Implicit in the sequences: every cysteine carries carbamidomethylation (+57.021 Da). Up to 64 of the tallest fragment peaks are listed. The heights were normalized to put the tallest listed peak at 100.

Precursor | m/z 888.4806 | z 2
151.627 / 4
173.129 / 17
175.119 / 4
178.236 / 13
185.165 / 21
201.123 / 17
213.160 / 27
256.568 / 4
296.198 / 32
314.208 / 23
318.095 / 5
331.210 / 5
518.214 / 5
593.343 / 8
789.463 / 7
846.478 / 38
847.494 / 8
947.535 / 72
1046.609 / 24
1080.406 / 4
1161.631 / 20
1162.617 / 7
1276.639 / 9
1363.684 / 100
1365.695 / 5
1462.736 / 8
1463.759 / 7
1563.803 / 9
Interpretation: LVTVSDDVTGPVYVGVR
Est. probability: 99%
Monoisotopic mass: 1774.9465 Da; Intensity explained: 88%; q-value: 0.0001; Protein: Sortilin-related receptor (LOC113495973, A0A7E5VR08); Taxon: Trichoplusia ni; Observed mass: 1774.947 Da; Order not fixed by the main ion series: L1-V2, P11-V12, Y13-V14, G15-V16
Annotation: 173.129 = int VT-CO | 175.119 = y1 | 185.165 = a2 | 201.123 = int VT | 213.160 = b2 | 296.198 = b3-H2O | 314.208 = b3 | 318.095 = int SDD | 331.210 = y3 | 593.343 = y5 | 789.463 = y7 | 846.478 = y8 | 947.535 = y9 | 1046.609 = y10 | 1161.631 = y11 | 1276.639 = y12 | 1363.684 = y13 | 1462.736 = y14 | 1563.803 = y15

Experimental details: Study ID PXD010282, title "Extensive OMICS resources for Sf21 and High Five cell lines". The study's record names Spodoptera frugiperda and Trichoplusia ni. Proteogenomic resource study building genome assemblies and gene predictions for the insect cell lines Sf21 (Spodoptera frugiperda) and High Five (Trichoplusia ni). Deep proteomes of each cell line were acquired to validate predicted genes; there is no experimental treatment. The peptides come from proteins digested with trypsin. Multiply charged fragments may be listed at their singly charged m/z, since the data were charge-deconvoluted.